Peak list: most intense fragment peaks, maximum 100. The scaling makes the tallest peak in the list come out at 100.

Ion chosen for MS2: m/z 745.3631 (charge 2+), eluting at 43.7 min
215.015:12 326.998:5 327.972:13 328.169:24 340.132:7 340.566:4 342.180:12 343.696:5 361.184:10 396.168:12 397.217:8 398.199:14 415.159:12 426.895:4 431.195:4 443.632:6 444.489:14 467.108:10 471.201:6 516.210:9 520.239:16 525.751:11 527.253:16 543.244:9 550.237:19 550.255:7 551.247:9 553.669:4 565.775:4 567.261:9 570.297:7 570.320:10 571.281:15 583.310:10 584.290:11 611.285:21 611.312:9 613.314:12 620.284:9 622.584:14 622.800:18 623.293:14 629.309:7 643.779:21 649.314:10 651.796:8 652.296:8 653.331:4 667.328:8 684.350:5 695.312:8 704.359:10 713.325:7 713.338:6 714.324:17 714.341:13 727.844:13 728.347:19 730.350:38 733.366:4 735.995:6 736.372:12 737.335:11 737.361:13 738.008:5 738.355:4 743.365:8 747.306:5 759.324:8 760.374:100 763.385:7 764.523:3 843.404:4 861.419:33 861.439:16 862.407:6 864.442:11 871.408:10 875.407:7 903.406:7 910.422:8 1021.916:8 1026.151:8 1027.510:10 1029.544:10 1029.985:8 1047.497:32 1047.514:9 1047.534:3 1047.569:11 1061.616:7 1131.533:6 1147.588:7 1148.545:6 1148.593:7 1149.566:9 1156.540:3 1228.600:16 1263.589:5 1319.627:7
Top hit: GLGNTWTPIC(cam)NTR - 99%
Modifications: carbamidomethylation on C10; Formula: C63H100N20O20S; Theoretical neutral mass: 1488.7143 Da; Precursor mass error: -1.8 ppm; Explained intensity: 31%; Bond coverage: 6 of 12; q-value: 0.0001; Observed mass: 1488.712 Da
Fragment annotation: 342.180 -> b4 | 550.237 -> y4 | 565.775 -> y9-H2O++ | 611.285 -> b6-H2O | 622.800 -> y10-H2O++ | 623.293 -> y10-NH3++ | 629.309 -> b6 | 651.796 -> y11-NH3++ | 652.296 -> y11-NH3++ iso1 | 713.325 -> b7-NH3 | 730.350 -> b7 | 760.374 -> y6 | 843.404 -> y7-H2O | 861.419 -> y7 | 1047.497 -> y8 | 1131.533 -> y9-NH3 | 1148.545 -> y9 | 1319.627 -> y11

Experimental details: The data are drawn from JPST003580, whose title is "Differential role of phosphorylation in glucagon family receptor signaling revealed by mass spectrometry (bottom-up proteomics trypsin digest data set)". Organism(s): Homo sapiens. The sample: strain: FreeStyle 293-F; material: cells; treatment: GIP (1-42); dose: 1 µM; time: 10 min. The peptides come from proteins digested with trypsin.